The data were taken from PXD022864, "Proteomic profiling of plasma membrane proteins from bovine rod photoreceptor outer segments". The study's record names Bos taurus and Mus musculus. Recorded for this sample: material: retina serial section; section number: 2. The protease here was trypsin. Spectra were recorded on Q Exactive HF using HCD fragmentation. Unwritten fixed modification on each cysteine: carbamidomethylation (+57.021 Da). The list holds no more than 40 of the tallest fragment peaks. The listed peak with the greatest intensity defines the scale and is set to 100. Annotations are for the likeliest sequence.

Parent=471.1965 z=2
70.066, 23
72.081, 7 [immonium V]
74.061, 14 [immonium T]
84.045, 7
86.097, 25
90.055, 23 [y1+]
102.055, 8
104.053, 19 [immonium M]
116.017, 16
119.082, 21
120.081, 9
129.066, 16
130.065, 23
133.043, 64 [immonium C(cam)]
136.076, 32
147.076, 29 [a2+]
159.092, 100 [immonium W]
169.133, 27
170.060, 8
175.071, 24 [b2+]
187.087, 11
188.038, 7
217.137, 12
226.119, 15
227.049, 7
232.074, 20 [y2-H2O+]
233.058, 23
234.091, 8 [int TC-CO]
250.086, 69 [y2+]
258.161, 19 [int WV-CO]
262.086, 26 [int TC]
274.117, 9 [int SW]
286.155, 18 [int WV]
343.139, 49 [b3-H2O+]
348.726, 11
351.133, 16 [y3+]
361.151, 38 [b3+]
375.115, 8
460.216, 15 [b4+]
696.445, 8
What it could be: {"SSWVMTCA": 0.99}
PTMs: only the fixed ones; Formula: C39H60N10O13S2; Calculated mass: 940.3783 Da; Precursor mass error: +0.2 ppm; Matched intensity: 64%; Bond coverage: 6 of 7; Neutral mass: 940.378 Da